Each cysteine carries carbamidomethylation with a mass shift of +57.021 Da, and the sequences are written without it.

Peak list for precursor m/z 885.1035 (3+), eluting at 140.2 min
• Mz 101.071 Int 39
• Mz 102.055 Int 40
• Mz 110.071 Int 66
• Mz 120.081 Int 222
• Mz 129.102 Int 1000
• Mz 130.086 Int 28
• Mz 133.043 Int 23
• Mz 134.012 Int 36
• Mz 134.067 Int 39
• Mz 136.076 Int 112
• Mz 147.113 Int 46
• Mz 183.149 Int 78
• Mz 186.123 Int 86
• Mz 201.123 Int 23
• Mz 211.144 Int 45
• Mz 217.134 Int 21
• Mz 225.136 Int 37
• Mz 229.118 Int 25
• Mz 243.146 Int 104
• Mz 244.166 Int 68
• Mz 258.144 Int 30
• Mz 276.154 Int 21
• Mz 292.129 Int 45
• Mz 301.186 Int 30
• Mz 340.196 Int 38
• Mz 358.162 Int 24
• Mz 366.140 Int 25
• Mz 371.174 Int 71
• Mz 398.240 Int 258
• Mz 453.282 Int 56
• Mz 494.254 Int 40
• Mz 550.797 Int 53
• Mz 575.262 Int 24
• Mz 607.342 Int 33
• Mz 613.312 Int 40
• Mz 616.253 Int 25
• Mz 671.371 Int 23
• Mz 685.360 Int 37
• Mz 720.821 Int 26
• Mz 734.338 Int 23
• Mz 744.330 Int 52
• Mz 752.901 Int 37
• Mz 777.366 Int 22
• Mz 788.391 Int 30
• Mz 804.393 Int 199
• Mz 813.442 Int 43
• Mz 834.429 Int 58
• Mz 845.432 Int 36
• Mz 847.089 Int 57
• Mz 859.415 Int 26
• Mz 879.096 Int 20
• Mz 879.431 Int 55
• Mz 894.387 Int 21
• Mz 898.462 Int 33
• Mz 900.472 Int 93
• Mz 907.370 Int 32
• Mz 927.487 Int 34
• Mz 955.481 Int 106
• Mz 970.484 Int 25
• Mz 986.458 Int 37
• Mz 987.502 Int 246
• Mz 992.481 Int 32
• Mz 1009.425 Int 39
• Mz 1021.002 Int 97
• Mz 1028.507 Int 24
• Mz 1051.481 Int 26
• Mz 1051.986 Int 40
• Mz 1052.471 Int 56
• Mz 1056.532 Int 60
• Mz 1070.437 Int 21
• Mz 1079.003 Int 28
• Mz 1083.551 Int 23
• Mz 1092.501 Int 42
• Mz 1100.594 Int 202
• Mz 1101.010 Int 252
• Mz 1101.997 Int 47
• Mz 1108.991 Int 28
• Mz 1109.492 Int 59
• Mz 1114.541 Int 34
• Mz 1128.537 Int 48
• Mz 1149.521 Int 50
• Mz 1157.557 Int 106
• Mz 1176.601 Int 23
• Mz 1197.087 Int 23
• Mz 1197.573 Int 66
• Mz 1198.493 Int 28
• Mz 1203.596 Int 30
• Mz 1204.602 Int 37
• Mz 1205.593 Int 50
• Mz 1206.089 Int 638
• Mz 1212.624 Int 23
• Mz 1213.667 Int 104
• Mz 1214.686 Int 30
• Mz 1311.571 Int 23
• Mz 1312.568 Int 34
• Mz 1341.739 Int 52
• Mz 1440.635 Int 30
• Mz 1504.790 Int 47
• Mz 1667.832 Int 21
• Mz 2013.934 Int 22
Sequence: GGKPLCMNQYYQILSSCRVPGPK (firm, 99%)
PTMs: only the fixed ones; Monoisotopic mass: 2652.2975 Da; Precursor mass error: -3.3 ppm; Share of listed intensity explained: 76%; Bonds covered: 20 of 22; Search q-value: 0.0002; From protein: Carnitine O-acetyltransferase (CRAT, P43155); Location: 164-186; Species: Homo sapiens
Explained peaks: 101.071 -> imm Q; 129.102 -> y1-H2O; 130.086 -> y1-NH3; 133.043 -> imm C(cam); 136.076 -> imm Y; 147.113 -> y1; 183.149 -> int PL-CO; 186.123 -> int GK; 201.123 -> int LS; 211.144 -> int PL; 225.136 -> b3-H2O; 243.146 -> b3; 244.166 -> y2; 292.129 -> int QY; 301.186 -> y3; 340.196 -> b4; 371.174 -> int PLC; 398.240 -> y4; 453.282 -> b5; 494.254 -> y9++; 550.797 -> y10++; 575.262 -> b10++; 607.342 -> y11++; 613.312 -> b6; 671.371 -> y12++; 720.821 -> b12++; 752.901 -> y13++; 777.366 -> b13++; 804.393 -> y20+++; 813.442 -> y7; 834.429 -> y14++; 847.089 -> y21+++; 879.096 -> prec-H2O+++; 879.431 -> prec-NH3+++; 898.462 -> y15++; 900.472 -> y8; 955.481 -> y16++; 970.484 -> y9-NH3; 986.458 -> b9; 987.502 -> y9; 1021.002 -> y17++; 1079.003 -> b18++; 1083.551 -> y10-NH3; 1092.501 -> y18-NH3++; 1100.594 -> y10; 1101.010 -> y18++; 1128.537 -> b19++; 1149.521 -> b10; 1157.557 -> y19++; 1197.573 -> y20-NH3++; 1206.089 -> y20++; 1213.667 -> y11; 1312.568 -> b11; 1341.739 -> y12; 1440.635 -> b12; 1504.790 -> y13

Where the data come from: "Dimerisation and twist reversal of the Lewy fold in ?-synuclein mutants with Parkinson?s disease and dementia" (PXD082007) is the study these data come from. Sample: Homo sapiens. Recorded for this sample: material: brain; extract: sarkosyl-insoluble fraction; method: label-free LC-MS/MS, Q Exactive Plus. The peptides come from proteins digested with trypsin. Which fragmentation method? HCD.